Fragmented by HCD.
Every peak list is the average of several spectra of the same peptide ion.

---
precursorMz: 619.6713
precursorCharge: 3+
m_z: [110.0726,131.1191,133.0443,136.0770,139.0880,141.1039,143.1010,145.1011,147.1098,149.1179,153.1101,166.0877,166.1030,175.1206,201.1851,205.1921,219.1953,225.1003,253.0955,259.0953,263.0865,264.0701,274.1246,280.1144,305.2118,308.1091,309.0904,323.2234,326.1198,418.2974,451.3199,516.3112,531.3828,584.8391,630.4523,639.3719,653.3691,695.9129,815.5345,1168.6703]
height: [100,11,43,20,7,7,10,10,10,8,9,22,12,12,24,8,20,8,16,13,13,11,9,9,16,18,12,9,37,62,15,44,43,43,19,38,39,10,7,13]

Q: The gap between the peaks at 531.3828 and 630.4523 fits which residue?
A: The interval measures 99.0695 and matches valine (V), residue mass 99.0684.

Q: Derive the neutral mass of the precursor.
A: 1855.992 Da, obtained as 3 × (m/z − 1.00728).

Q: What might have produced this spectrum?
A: (+304.21)-LLVANTHDHILC(+57.02)F [99%]

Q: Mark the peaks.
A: 110.0726 (H immonium) | 418.2974 (b1) | 531.3828 (b2) | 133.0443 (C(cam) immonium) | 584.8391 (b8²⁺) | 653.3691 (b9²⁺) | 326.1198 (y2) | 166.0877 (y1) | 630.4523 (b3) | 308.1091 (y2-H2O) | 305.2118 (intact tag) | 253.0955 (int. HD) | 1168.6703 (b8) | 274.1246 (int. LC(+57.02)) | 225.1003 (int. HD-CO) | 815.5345 (b5)

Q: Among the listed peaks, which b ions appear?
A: b1, b2, b3, b5, b8 and b9.

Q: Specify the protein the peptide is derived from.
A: DNA gyrase subunit A (gyrA, P0AES4), residues 581 to 593.

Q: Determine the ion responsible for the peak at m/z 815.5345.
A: At m/z 815.5345: b5, corresponding to the first 5 residues (LLVAN), charge 1+.

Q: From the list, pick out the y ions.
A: y1 and y2.